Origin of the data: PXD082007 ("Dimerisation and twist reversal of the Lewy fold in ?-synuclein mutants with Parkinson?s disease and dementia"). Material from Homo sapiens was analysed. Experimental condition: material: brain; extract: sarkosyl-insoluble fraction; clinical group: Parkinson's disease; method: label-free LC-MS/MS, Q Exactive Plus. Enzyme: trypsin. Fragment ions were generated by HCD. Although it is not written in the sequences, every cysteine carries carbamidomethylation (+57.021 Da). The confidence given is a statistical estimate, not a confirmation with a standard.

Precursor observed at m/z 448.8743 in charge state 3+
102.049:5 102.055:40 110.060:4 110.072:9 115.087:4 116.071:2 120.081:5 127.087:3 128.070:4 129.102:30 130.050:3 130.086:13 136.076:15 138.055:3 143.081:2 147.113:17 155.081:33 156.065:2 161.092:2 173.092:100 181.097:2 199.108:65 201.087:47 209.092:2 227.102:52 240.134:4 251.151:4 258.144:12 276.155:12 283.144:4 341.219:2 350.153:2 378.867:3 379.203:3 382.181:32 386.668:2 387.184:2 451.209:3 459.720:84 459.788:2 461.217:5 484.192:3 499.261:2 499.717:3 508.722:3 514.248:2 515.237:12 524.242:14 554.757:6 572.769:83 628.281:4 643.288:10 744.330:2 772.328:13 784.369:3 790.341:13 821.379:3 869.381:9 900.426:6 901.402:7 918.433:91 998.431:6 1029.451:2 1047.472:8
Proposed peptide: AEPEPMREEEK
ID confidence: very high
Also possible: none in contention
PTMs: none | Chemical formula: C55H89N15O22S | Error: -1.2 ppm | Share of listed intensity explained: 79% | Bonds covered: 6 of 10 | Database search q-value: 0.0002 | Protein match: SURP and G-patch domain-containing protein 2 (SUGP2, Q8IX01) | Protein positions: 547-557 | Organism: Homo sapiens | Neutral mass: 1343.601 Da | Order taken from the database: A1-E2, M6-E9
Peaks accounted for: 102.06 imm(E); 129.10 y1-H2O+; 130.09 y1-NH3+; 147.11 y1+; 173.09 a2+; 199.11 int. EP-CO; 201.09 b2+; 209.09 int. EP-H2O; 227.10 int. EP; 258.14 y2-H2O+; 276.16 y2+; 382.18 y9+++; 387.18 y3-H2O+; 451.21 y7-NH3++; 459.72 y7++; 515.24 y8-H2O++; 572.77 y9++; 628.28 y10-H2O++; 643.29 int. PMREE; 772.33 int. PMREEE; 821.38 y6+; 900.43 y7-H2O+; 901.40 y7-NH3+; 918.43 y7+; 1047.47 y8+